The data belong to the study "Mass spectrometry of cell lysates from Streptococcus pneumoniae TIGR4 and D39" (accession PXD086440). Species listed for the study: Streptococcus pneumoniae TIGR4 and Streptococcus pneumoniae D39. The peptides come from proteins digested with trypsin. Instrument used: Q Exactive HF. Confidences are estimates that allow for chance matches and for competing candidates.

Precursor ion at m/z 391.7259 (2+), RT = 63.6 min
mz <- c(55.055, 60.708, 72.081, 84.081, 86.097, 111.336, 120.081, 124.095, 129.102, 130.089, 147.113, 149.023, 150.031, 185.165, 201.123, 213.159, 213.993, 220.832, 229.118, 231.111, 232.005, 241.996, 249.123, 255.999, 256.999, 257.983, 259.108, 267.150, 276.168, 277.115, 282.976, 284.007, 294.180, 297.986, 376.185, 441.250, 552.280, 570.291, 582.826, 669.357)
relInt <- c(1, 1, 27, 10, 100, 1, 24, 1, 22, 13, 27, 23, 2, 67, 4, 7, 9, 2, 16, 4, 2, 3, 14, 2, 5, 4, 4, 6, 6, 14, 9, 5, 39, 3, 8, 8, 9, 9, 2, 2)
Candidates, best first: unidentified